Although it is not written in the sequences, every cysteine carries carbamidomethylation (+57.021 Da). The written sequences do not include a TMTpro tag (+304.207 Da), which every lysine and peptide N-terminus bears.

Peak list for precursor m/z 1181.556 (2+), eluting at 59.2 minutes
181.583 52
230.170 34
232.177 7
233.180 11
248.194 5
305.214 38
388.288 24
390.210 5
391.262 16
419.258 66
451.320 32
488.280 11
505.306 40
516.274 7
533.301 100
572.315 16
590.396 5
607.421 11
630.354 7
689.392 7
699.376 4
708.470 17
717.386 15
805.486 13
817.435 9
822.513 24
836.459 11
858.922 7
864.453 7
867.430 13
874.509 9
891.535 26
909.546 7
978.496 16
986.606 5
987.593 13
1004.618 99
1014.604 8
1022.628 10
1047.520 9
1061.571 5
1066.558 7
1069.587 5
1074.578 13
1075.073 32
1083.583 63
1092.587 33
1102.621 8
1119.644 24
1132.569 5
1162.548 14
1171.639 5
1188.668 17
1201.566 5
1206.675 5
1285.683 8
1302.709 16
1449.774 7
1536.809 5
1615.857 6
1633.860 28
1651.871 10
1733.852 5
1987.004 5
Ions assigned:
- 533.301: b2
- 1004.618: y6-H3PO4
- 419.258: b1
- 505.306: a2
- 305.214: whole tag
- 451.320: y1
- 891.535: y5-H3PO4
- 822.513: y4
- 1119.644: y7-H3PO4
- 708.470: y3
- 978.496: b6
- 391.262: a1
- 717.386: b4
- 1162.548: b8-H3PO4
- 805.486: y4-NH3
- 836.459: a5
- 607.421: y2
- 1047.520: b7-H3PO4
- 630.354: b3
- 689.392: a4
- 864.453: b5
- 516.274: b2-NH3
- 590.396: y2-NH3
- 1132.569: parent-H3PO4(2+)
- 699.376: b4-H2O
Interpretation: NNPSFNS(ph)DIS(ph)NTRK
Assignment confidence: almost certain
Other contenders: none in contention
Molecular formula: C81[13C]14H156N24[15N]4O37P2
Calculated monoisotopic mass: 2361.1013 Da
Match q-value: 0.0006
Organism: Plasmodium falciparum
Precursor neutral mass: 2361.097 Da
Stretches of unproven order: S7-S10

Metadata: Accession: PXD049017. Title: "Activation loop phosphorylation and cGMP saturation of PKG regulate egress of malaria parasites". Sample species: Plasmodium falciparum 3D7. The sample: strain: 3D7; material: schizonts; treatment: compound 2 for 2 h then washout for 15 min; extract: phosphopeptides (SMOAC TiO2 and Fe-NTA), high pH reversed-phase fraction; tmt mix: PKG-GFP control, pkg T695A and pkg T695E lines (rapamycin treated), 3 biological x 2 technical replicates; fraction: 4. Proteins were cut into peptides with trypsin. Fragmentation by HCD; spectra measured on Orbitrap Eclipse.